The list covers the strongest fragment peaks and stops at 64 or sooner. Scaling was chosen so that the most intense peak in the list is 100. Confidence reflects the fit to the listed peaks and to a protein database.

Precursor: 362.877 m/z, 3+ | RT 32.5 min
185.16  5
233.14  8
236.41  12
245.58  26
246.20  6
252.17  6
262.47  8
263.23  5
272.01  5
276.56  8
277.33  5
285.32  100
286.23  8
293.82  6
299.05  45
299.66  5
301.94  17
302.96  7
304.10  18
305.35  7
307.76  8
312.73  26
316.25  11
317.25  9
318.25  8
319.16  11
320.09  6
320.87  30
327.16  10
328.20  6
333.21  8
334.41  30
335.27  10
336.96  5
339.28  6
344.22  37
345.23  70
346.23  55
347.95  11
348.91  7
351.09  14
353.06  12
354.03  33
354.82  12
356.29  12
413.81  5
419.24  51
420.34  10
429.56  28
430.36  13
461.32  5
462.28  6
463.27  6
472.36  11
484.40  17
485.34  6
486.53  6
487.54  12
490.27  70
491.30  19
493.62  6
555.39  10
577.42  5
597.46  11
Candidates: {"LKEILADER": "98%"}
PTMs: none
Molecular formula: C47H83N13O16
Theoretical neutral mass: 1085.6081 Da
Bonds covered: 5 of 8
Order taken from the database: K2-I4, E8-R9
Peak assignments: 245.58 (y4^2); 299.05 (b5^2); 304.10 (y2); 419.24 (y3); 420.34 (y3 M+1); 484.40 (b4); 485.34 (b4 M+1); 487.54 (y8^2); 490.27 (y4); 491.30 (y4 M+1); 597.46 (b5)

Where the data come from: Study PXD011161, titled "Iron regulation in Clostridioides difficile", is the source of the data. Source organism: Clostridioides difficile 050-P50-2011. Cells lysed by sonication in urea/thiourea/CHAPS buffer, acetone precipitation, SDS-PAGE with lanes cut into 10 slices, in-gel trypsin digestion; nanoLC (self-packed C18, 80 min acetic acid/acetonitrile gradient) on an Orbitrap Elite. Experimental condition: material: cells (cytoplasmic proteome); genotype: wild type; treatment: low iron; dose: 0.2 µM iron; time: exponential growth phase; medium: Clostridium difficile minimal medium (CDMM). Enzymatic digestion was performed using trypsin. Fragmentation was carried out by CID, with LTQ Orbitrap Elite as the instrument. MS2 resolution: low (0.5 m/z tolerance).